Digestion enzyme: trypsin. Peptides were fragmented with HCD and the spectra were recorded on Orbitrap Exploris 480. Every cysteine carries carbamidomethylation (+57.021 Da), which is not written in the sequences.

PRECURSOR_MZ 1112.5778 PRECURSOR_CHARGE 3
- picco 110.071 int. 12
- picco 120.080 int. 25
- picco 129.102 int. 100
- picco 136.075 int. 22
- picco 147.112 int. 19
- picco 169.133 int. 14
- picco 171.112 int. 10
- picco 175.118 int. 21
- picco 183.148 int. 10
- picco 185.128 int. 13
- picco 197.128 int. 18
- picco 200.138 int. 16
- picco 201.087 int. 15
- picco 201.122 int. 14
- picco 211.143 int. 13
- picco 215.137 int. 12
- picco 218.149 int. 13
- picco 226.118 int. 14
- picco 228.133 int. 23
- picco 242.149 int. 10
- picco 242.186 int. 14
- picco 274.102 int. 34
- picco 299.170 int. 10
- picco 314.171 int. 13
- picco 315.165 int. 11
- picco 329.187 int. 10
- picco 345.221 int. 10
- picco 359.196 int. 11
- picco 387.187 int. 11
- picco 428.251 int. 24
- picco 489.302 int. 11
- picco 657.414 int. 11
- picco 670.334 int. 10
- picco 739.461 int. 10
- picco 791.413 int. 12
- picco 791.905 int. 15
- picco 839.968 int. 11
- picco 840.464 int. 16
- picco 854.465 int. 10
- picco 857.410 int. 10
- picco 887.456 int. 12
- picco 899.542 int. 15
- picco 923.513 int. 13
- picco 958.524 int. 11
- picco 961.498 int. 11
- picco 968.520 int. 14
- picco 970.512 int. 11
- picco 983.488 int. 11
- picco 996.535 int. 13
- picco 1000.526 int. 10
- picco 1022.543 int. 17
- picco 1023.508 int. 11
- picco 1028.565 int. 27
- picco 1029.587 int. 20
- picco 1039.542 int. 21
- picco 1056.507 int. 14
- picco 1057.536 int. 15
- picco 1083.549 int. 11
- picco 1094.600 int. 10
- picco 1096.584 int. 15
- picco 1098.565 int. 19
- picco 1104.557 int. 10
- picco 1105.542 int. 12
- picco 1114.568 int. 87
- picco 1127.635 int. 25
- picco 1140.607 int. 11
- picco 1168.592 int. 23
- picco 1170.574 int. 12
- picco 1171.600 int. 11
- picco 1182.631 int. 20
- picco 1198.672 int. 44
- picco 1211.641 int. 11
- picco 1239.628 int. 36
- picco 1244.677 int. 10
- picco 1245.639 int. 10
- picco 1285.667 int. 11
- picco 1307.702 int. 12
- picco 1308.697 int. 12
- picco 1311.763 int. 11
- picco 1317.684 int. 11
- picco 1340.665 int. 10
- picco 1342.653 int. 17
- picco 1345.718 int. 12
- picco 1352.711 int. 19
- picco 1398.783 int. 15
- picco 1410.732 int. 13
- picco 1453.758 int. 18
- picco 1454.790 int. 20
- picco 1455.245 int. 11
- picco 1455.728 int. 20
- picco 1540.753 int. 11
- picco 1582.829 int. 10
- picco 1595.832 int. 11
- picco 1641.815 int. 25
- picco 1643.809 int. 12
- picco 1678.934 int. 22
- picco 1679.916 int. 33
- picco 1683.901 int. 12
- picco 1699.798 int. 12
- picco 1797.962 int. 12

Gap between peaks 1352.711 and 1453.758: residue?
With a residue mass of 101.048, threonine (T) matches the gap of 101.047.

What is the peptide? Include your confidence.
IKADPEAGTLSVIDNGIGMTLAEANDHLGTIAK 99%

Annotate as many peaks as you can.
147.11 y1, 218.15 y2, 489.30 y5, 854.47 y8, 968.52 y9, 1039.54 y10, 1168.59 y11, 1239.63 y12, 1352.71 y13, 1453.76 y14, 1641.82 y16, 1170.57 y23++, 242.19 b2, 428.25 b4, 996.54 b10, 1083.55 b11, 1182.63 b12, 1410.73 b14, 791.41 b16++, 129.10 y1-H2O, 200.14 y2-H2O, 201.12 y2-NH3, 983.49 b20-H2O++, 228.13 int GIG, 314.17 int LAE, 315.17 int KAD, 110.07 imm. H